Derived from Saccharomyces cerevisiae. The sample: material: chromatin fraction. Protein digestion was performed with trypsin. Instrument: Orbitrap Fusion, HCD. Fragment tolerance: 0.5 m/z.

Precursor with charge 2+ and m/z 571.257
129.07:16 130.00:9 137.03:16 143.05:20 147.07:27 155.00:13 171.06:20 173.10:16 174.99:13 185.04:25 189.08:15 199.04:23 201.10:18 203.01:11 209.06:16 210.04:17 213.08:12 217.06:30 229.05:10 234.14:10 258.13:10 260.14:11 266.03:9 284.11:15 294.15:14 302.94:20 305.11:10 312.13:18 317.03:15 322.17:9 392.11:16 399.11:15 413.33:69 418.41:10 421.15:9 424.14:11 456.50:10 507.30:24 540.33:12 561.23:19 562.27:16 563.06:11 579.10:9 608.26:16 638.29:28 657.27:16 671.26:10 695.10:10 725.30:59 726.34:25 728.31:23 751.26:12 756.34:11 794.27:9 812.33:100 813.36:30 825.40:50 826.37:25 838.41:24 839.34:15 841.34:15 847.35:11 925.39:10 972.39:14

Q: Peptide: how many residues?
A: Residues: 11.

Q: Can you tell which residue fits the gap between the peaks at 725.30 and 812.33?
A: Between the peaks lies a gap of 87.03, matching serine (S), for which the residue mass is 87.03.

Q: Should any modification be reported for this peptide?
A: Negative.

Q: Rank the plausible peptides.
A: ESISSMDSASK (prob. 99%)

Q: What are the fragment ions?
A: 147.07 = y1 | 234.14 = y2 | 305.11 = y3 | 392.11 = y4 | 507.30 = y5 | 638.29 = y6 | 725.30 = y7 | 812.33 = y8 | 925.39 = y9 | 217.06 = b2 | 129.07 = y1-18 | 199.04 = b2-18 | 312.13 = b3-18 | 399.11 = b4-18 | 189.08 = a2 | 726.34 = y7+i | 813.36 = y8+i

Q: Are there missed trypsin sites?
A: Zero missed sites.

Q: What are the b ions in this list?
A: b2.

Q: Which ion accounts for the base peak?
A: Ion: y8. m/z: 812.33. Corresponds to the last 8 residues (SSMDSASK), charge 1+.

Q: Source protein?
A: Kelch repeat-containing protein 1 (KEL1, P38853), residues 1041 to 1051.